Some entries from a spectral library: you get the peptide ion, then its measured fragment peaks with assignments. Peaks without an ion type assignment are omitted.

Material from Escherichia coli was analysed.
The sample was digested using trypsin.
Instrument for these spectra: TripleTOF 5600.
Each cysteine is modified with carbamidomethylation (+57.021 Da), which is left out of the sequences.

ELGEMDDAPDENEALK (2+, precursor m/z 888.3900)
(86.0963,27) "imm L/I"
(187.0724,25) "int GE"
(225.1245,19) "b2-H2O"
(243.1341,19) "b2"
(411.1934,31) "b4-H2O"
(460.2720,19) "y4"
(574.3236,38) "y5"
(675.2789,25) "b6"
(767.3293,25) "y14 2+"
(772.2892,31) "b7-H2O"
(818.4034,19) "y7"
(843.3307,19) "b8-H2O"
(915.4296,100) "y8"
(986.4805,44) "y9"
(1101.4888,38) "y10"
(1216.5166,63) "y11"
(1347.5520,56) "y12"
Conf.: firm, 99%

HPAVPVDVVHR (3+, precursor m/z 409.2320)
(235.1213,24) "b2"
(306.1531,30) "b3"
(403.2267,65) "prec-H2O 3+"
(405.2185,80) "b4"
(411.2473,100) "y3"
(510.3161,30) "y4"
(544.8156,20) "y10 2+"
(583.3293,23) "b6-H2O"
(625.3461,83) "y5"
(698.3558,60) "b7-H2O"
(716.3835,30) "b7"
(724.4039,20) "y6"
(815.4431,20) "b8"
(821.4592,80) "y7"
Conf.: firm, 99%

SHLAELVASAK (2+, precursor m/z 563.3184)
(86.0936,5) "imm L/I"
(110.0716,5) "imm H"
(225.0956,33) "b2"
(305.1868,9) "y3"
(338.1867,5) "b3"
(413.2424,7) "int AELV"
(475.2801,5) "y5"
(717.4154,5) "y7"
(750.4113,7) "b7"
(788.4567,28) "y8"
(901.5323,33) "y9"
(1125.6259,100) "prec"
Conf.: firm, 99%